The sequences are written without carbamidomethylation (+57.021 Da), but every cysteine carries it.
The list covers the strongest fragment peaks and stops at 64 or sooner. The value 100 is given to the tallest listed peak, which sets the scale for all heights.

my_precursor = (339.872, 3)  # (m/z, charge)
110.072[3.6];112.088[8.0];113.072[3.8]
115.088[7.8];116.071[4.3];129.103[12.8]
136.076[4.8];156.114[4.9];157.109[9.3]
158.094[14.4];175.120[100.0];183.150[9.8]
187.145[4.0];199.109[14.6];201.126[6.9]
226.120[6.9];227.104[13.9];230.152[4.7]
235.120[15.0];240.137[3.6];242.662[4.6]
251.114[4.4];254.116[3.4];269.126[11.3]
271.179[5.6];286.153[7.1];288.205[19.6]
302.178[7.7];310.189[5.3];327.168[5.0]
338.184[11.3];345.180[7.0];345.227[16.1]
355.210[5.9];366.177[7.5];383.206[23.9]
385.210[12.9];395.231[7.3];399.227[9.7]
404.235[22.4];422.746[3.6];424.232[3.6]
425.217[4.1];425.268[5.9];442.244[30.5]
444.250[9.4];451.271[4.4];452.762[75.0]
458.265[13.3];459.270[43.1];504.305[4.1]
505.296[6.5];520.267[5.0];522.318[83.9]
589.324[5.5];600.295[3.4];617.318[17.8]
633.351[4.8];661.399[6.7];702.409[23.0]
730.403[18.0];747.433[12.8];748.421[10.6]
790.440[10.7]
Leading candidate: LPERPHLR
How sure: confident
Formula: C45H76N16O11 | Species: Homo sapiens
Marked peaks: 110.07 (imm H) | 112.09 (imm R-NH3) | 157.11 (y1-H2O+) | 158.09 (y1-NH3+) | 175.12 (y1+) | 183.15 (a2+) | 199.11 (internal PE-CO) | 227.10 (internal PE) | 235.12 (internal PH) | 240.14 (b4-NH3++) | 271.18 (y2-NH3+) | 286.15 (internal ER) | 288.21 (y2+) | 302.18 (y7+++) | 383.21 (internal PER) | 395.23 (y6-H2O++) | 404.24 (y6++) | 425.27 (y3+) | 444.25 (y7-NH3++) | 452.76 (y7++) | 504.31 (y4-H2O+) | 505.30 (y4-NH3+) | 520.27 (internal ERPH) | 522.32 (y4+) | 617.32 (internal PERPH) | 661.40 (y5-NH3+) | 702.41 (a6+) | 730.40 (b6+) | 790.44 (y6-NH3+)

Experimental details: The sample was sourced from Homo sapiens. Fragmented by HCD.